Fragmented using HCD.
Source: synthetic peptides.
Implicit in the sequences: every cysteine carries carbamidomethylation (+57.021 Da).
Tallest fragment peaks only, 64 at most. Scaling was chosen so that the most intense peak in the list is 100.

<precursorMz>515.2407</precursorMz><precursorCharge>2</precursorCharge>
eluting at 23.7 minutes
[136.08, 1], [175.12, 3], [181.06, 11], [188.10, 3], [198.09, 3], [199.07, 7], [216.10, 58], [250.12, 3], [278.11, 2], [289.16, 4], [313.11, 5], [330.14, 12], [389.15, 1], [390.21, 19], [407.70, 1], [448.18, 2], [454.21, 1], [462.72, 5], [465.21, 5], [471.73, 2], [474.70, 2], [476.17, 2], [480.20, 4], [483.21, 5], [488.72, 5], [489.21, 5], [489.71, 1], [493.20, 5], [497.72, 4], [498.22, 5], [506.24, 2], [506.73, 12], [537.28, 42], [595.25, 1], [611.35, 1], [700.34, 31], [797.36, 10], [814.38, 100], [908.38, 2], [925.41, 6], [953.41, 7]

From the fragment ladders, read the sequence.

At charge 2+, a precursor m/z of 515.2407 gives a neutral mass of 1028.467 Da.

y series, reading in from the C-terminus, initial value water plus a proton (19.018):
y1 175.12: +156.10 = R
y2 289.16: +114.04 = N
y3 390.21: +101.05 = T
y4 537.28: +147.07 = F
y5 700.34: +163.06 = Y
y6 814.38: +114.04 = N
End of the y ladder to MH+: 215.09 = a gap that could be N + T, or Q + S

b series, N-terminal residue first, counted from a proton (1.007):
b2 216.10: +215.09 = a gap that could be N + T, or Q + S
b3 330.14: +114.04 = N
b4 493.20: +163.06 = Y

So far the sequence reads [215.09 Da]NYFTNR, with masses in place of the unread parts.

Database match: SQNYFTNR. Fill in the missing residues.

215.09 = SQ (calculated 215.091)
The peptide's calculated mass is 1028.468 Da.

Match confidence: secure, 99%
Identified fragments: immonium Y at 136.08; y1 at 175.12; a2 at 188.10; b2-H2O at 198.09; b2-NH3 at 199.07; b2 at 216.10; NY-CO internal at 250.12; NY internal at 278.11; y2 at 289.16; b3-NH3 at 313.11; b3 at 330.14; y3 at 390.21; y6++ at 407.70; y7-H2O++ at 462.72; a4 at 465.21; b4-NH3 at 476.17; b4 at 493.20; precursor-H2O++ at 506.24; precursor-NH3++ at 506.73; y4 at 537.28; y5 at 700.34; y6-NH3 at 797.36; y6 at 814.38; y7-NH3 at 925.41